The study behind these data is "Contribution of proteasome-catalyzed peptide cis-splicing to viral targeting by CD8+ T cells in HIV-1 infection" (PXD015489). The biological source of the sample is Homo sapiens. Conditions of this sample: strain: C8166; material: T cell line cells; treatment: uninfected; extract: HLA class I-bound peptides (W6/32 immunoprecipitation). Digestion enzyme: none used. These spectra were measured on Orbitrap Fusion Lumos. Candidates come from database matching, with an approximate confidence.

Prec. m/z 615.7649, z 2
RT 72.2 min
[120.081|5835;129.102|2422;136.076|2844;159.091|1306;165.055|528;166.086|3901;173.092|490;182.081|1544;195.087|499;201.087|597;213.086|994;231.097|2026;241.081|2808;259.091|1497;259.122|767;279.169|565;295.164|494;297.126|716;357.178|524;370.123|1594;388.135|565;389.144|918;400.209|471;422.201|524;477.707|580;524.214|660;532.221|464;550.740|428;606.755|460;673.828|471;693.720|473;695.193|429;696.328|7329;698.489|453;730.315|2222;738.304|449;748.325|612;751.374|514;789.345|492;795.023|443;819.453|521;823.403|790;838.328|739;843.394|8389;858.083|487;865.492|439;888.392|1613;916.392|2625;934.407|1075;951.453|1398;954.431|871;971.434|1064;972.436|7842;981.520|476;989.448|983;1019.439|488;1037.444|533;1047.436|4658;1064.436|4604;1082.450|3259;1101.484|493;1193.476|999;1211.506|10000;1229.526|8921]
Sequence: EEEFGRWMF [confident]
Modified residues: none; Explained intensity: 51%; Backbone bonds with an ion: 7 of 8; From protein: Modulator of apoptosis 1 (MOAP1, Q96BY2); Residues the ladder does not order: G5-R6
Peak assignments: F immonium (120.081); W immonium (159.091); y1 (166.086); a2 (231.097); b2-H2O (241.081); b2 (259.091); y2 (297.126); b3-H2O (370.123); b3 (388.135); internal GRW (400.209); y6 2+ (422.201); precursor-H2O 2+ (606.755); y5 (696.328); b6-H2O (730.315); b6 (748.325); y6 (843.394); b7-H2O (916.392); b7 (934.407); y7-H2O (954.431); y7 (972.436); b8-H2O (1047.436); y8 (1101.484)